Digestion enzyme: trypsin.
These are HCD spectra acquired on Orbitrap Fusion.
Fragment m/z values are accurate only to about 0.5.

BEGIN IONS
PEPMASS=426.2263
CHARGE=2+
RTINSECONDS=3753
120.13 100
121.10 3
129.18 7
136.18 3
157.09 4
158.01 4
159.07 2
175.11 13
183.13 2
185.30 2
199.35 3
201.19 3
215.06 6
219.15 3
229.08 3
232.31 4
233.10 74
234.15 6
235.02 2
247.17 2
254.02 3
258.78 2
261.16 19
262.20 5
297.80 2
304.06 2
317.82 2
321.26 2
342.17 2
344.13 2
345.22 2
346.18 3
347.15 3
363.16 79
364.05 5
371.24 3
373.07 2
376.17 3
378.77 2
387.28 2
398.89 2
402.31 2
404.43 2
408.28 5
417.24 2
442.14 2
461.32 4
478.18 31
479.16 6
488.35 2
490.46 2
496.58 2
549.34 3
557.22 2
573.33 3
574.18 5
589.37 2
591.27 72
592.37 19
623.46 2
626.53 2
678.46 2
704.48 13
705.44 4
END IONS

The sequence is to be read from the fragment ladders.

Neutral mass 850.438 Da (precursor m/z 426.2263, 2+).

Starting from water plus a proton (19.018), the y series reads from the C-terminus:
y1 175.11: +156.09 = R
y3 363.16: +188.05 = possibly G + M, or S + T
y4 478.18: +115.02 = D
y5 591.27: +113.09 = L/I
y6 704.48: +113.21 = L/I
The last y ion falls 146.97 short of MH+, which corresponds to F

Reading, N- to C-terminus: FLLD[188.05]R (unresolved stretches are given as masses). I and L are not distinguished.

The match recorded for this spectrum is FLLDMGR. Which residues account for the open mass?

188.05 = MG (calculated 188.062)
Its calculated mass is 850.437 Da, and the precursor gives 850.438.

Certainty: confident, 99%
Fragment assignments: 157.09: y_1-18 | 175.11: y_1 | 215.06: y_2-17 | 233.10: a_2 | 261.16: b_2 | 345.22: y_3-18 | 363.16: y_3 | 364.05: y_3 isotope | 478.18: y_4 | 479.16: y_4 isotope | 573.33: y_5-18 | 591.27: y_5 | 592.37: y_5 isotope | 704.48: y_6 | 705.44: y_6 isotope